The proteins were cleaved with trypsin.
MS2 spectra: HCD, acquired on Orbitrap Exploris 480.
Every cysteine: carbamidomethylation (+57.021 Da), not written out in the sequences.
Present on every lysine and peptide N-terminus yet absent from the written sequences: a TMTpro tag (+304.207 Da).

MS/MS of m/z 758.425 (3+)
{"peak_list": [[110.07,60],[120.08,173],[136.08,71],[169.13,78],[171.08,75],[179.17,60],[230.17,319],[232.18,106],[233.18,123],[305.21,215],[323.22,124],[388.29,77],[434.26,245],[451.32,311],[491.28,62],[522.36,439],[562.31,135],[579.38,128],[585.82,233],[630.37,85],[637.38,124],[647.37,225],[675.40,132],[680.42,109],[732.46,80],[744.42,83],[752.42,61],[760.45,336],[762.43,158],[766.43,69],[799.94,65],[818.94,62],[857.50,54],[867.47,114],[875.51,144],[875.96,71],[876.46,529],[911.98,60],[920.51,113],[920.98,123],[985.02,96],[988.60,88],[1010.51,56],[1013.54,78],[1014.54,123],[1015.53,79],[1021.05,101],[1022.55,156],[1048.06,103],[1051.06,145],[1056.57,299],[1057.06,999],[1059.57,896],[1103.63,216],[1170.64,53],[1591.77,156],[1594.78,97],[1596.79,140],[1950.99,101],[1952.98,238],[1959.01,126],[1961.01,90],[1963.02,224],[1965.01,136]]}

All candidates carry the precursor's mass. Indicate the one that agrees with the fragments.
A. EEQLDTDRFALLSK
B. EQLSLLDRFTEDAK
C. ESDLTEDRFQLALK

Answer B: EQLSLLDRFTEDAK. b and y ions matched in the spectrum: 4 for A, 21 for B and 4 for C.

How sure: 99%
Ion assignments: 451.32 y1 +K, 522.36 y2 +A, 637.38 y3 +D, 766.43 y4 +E, 867.47 y5 +T, 1014.54 y6 +F, 1170.64 y7 +R, 585.82 y7^2+, 799.94 y11^2+, 920.51 y13^2+ +QL, 434.26 b1 +E, 562.31 b2 +Q, 675.40 b3 +L, 762.43 b4 +S, 875.51 b5 +L, 988.60 b6 +L, 1103.63 b7 +D, 630.37 b8^2+ +R, 818.94 b11^2+ +FTE, 876.46 b12^2+ +D, 911.98 b13^2+ +A, 744.42 b4-H2O, 857.50 b5-H2O, 752.42 precursor-H2O^3+, 120.08 F immonium, 305.21 cleaved tag